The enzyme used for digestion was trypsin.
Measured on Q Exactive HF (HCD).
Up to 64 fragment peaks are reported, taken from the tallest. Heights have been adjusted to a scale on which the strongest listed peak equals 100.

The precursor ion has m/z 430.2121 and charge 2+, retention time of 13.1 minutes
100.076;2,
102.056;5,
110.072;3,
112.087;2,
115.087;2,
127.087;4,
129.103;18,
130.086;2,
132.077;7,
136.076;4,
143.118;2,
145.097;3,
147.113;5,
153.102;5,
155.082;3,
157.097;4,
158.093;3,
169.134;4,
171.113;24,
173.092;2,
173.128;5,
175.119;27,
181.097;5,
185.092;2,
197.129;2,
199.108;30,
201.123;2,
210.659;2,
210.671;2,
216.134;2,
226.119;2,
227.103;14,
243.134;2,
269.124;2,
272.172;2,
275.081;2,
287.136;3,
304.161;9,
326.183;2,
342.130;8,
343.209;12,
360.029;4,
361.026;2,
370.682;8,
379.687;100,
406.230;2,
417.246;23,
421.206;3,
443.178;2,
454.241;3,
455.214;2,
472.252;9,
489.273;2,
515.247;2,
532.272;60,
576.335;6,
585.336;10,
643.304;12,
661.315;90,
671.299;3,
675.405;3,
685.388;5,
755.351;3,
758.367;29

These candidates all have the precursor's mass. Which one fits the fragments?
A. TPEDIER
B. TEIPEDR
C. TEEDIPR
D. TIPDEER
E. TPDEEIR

Answer: A
Counting the matched b and y ions gives 9 for A, 3 for B, 4 for C, 4 for D and 7 for E.

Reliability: 99%
Ions assigned:
- y1, 175.119
- y2, 304.161
- y3, 417.246
- y4, 532.272
- y5, 661.315
- y6, 758.367
- y6^2+, 379.687
- b2, 199.108
- b4, 443.178
- y1-NH3, 158.093
- y2-NH3, 287.136
- y4-NH3, 515.247
- y5-H2O, 643.304
- y6-H2O^2+, 370.682
- b2-H2O, 181.097
- a2, 171.113
- parent-H2O^2+, 421.206
- int PE, 227.103
- int IE, 243.134
- int PED, 342.130
- int PEDI, 455.214
- immonium E, 102.056
- immonium R-NH3, 112.087